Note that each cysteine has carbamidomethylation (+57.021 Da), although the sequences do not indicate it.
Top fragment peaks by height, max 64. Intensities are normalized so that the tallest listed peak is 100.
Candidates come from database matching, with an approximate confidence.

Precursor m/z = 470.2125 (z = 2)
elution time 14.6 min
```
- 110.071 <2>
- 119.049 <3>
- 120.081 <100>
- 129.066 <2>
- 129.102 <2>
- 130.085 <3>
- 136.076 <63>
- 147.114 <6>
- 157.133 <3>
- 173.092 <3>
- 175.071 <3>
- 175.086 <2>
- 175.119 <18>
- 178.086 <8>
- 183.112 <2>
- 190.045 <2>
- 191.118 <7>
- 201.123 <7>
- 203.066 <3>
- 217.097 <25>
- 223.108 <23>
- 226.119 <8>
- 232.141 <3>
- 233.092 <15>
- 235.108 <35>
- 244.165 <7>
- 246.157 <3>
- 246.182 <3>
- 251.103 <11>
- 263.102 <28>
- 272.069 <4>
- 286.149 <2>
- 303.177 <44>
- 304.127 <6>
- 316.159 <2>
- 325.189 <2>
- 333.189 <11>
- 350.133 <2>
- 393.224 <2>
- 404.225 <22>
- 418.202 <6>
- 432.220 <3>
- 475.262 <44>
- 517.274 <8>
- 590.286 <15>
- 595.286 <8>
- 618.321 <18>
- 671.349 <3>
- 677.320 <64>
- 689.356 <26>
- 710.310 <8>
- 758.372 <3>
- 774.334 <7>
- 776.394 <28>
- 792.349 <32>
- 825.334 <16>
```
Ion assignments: y1 +R = 175.119; y2 +G = 232.141; y3 +T = 333.189; y4 +A = 404.225; y5 +A = 475.262; y6 +D = 590.286; y7 +S = 677.320; y8 +D = 792.349; b2 +FD = 263.102; b3 +S = 350.133; y3-NH3 = 316.159; y8-H2O = 774.334; a2 = 235.108; AT internal = 173.092; DS-CO internal = 175.071; DS internal = 203.066; imm. F = 120.081
Suggested sequence: FDSDAATGR (0.99)
Modified residues: none; Molecular formula: C38H58N12O16; Theoretical neutral mass: 938.4094 Da; Mass error: +1.1 ppm; Bond coverage: 8 of 8; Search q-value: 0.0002; Stretches of unproven order: none

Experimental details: Source organism: Canis lupus familiaris. The sample: strain: MDCK; material: small extracellular vesicles (100,000 g pellet) from conditioned medium; medium: culture medium without fetal bovine serum. The protein sample was treated with trypsin for digestion. Data were collected on Q Exactive.